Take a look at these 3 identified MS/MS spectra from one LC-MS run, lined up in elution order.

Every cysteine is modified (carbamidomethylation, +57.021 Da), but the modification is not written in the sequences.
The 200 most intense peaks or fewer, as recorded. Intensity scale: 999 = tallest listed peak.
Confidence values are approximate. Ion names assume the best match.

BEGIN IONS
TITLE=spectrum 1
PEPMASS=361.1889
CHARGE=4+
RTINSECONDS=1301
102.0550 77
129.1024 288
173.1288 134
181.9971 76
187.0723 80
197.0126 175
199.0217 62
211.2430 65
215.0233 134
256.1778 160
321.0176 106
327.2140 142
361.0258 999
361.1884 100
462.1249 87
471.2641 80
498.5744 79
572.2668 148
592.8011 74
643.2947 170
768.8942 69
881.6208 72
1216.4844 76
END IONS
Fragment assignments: 102.0550: immonium E, 256.1778: b2, 327.2140: b3, 361.1884: parent^4+, 471.2641: b5, 572.2668: y4, 643.2947: y5
What it could be:
* RVASGEAKAEHMR [90%]
Precursor mass error: +0.6 ppm
Explained intensity: 25%
Bonds covered: 5 of 12
Neutral mass: 1440.726 Da
Residues whose order the peaks leave open: R1-V2, S4-G5, E6-K8, E10-R13

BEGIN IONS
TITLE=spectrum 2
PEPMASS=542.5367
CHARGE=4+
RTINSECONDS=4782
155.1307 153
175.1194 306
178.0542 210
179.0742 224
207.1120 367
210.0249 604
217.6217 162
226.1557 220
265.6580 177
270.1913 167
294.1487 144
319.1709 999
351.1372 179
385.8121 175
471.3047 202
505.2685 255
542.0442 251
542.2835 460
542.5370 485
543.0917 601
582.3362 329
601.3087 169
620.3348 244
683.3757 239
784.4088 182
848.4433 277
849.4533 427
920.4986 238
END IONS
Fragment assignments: 175.1194: y1, 226.1557: int PK, 270.1913: b2, 319.1709: y3, 505.2685: y5, 542.5370: parent^4+, 582.3362: b5, 601.3087: y6-H2O, 620.3348: y11^2+, 683.3757: b6, 784.4088: y15-H2O^2+
What it could be:
* LRSPQTTSGPKTFFNSVGSR [90%]
Precursor mass error: -0.2 ppm
Explained intensity: 43%
Bonds covered: 7 of 19
Neutral mass: 2166.118 Da
Residues whose order the peaks leave open: L1-R2, S3-Q5, T7-G9, P10-N15, S16-V17, G18-S19

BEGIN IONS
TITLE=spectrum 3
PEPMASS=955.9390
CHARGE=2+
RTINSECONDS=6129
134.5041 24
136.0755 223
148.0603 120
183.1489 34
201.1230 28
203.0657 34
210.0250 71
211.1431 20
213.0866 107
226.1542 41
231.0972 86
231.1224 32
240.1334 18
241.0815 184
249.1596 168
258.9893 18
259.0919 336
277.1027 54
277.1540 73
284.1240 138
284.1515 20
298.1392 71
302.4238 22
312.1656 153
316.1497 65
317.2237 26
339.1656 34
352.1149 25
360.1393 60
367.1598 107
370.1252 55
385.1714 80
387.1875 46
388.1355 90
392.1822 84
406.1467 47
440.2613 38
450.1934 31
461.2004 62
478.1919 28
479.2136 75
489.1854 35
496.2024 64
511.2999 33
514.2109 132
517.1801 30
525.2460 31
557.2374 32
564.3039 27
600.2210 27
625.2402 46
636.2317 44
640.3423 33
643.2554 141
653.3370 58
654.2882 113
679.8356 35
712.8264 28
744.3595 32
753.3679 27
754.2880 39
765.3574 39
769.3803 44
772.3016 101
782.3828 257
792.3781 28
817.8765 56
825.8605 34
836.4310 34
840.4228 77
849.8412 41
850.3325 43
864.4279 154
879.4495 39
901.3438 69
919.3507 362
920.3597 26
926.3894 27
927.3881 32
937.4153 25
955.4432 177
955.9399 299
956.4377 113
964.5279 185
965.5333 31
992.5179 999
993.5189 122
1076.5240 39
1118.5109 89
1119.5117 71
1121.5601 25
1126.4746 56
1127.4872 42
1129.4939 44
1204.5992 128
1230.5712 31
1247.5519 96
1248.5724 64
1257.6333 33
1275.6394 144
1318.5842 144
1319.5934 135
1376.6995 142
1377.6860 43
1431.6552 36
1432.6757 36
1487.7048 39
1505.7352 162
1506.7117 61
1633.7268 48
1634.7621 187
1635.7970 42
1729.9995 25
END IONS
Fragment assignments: 148.0603: y1, 183.1489: int PI-CO, 211.1431: int PI, 213.0866: int PD, 226.1542: b2, 231.0972: int TE, 259.0919: y2-H2O, 277.1027: y2, 284.1240: int PDA, 339.1656: int PPSG, 360.1393: int TEE, 385.1714: int PDAT, 388.1355: y3-H2O, 406.1467: y3, 489.1854: int TEEE, 514.2109: int PDATE, 517.1801: y4-H2O, 525.2460: int PPSGW, 557.2374: int PSGWE, 636.2317: y5, 643.2554: int PDATEE, 653.3370: b6, 654.2882: int PPSGWE, 679.8356: b13-H2O^2+, 744.3595: b14-H2O^2+, 753.3679: b14^2+, 765.3574: b7-NH3, 782.3828: b7, 817.8765: b15^2+, 879.4495: b8, 901.3438: y8-H2O, 919.3507: y8, 920.3597: y8 isotope, 955.9399: parent^2+, 956.4377: parent^2+ isotope, 964.5279: a9, 965.5333: a9 isotope, 992.5179: b9, 993.5189: b9 isotope, 1129.4939: y10, 1204.5992: b11, 1257.6333: b12-H2O, 1275.6394: b12, 1376.6995: b13, 1487.7048: b14-H2O, 1505.7352: b14, 1634.7621: b15
What it could be:
* KPPSGWEPIPDATEEEE [99%]
Precursor mass error: +2.8 ppm
Explained intensity: 58%
Bonds covered: 11 of 16
Neutral mass: 1909.863 Da
Residues whose order the peaks leave open: K1-P2, P3-W6, P10-D11

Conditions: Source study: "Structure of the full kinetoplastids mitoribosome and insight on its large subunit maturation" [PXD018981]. Species in the dataset: Leishmania tarentolae and Trypanosoma cruzi cruzi. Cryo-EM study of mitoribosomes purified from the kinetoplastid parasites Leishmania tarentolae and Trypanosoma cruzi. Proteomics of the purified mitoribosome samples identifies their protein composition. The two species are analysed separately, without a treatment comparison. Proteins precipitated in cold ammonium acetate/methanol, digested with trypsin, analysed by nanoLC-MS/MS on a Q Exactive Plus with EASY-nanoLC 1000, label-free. Proteins were proteolysed with trypsin.